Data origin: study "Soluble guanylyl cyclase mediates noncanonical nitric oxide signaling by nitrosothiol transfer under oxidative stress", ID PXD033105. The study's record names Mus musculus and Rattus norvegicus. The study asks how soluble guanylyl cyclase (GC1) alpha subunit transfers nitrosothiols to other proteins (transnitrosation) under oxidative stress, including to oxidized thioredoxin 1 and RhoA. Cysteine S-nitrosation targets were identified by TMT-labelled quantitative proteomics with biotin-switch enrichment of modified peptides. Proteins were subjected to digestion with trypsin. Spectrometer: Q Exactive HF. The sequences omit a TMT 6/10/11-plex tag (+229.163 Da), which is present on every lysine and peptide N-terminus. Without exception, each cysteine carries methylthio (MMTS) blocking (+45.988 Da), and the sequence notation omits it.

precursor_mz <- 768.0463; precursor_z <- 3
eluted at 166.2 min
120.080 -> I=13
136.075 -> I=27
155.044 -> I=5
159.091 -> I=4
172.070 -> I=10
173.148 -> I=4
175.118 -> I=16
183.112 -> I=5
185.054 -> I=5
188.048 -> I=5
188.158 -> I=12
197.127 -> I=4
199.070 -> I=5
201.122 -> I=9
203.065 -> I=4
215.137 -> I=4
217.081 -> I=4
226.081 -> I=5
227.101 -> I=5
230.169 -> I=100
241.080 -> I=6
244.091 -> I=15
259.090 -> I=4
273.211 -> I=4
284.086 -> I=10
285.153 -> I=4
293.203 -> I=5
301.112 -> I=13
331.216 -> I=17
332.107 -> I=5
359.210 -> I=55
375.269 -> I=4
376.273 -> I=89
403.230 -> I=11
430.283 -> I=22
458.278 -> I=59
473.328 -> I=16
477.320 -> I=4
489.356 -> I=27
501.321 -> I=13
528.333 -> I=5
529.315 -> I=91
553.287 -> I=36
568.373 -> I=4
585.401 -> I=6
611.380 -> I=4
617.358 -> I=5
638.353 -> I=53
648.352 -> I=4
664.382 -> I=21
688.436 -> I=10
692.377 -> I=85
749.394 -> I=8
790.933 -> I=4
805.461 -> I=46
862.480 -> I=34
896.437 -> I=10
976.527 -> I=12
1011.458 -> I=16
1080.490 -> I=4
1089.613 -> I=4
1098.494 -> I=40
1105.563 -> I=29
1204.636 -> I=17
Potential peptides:
- EVAYLGNEVSDEECLK | 99%
Modifications: only the fixed ones | Elemental formula: C93[13C]8H162N20[15N]2O34S2 | Mass error: -4.5 ppm | Backbone bonds with an ion: 14 of 15
Labelled peaks:
ion	m/z
Imm-Y	136.075
internal GN	172.070
internal SD-H2O	185.054
internal SD	203.065
internal NE-H2O	226.081
tag ion	230.169
internal EE-H2O	241.080
internal NE	244.091
internal EE	259.090
internal LGN	285.153
internal GNE	301.112
a1	331.216
internal SDE	332.107
b1	359.210
y1	376.273
a2	430.283
b2	458.278
y2	489.356
a3	501.321
b3	529.315
y3	638.353
a4	664.382
b4	692.377
b5	805.461
b6	862.480
y5	896.437
b7	976.527
y6	1011.458
y7-H2O	1080.490
y7	1098.494
b8	1105.563
b9	1204.636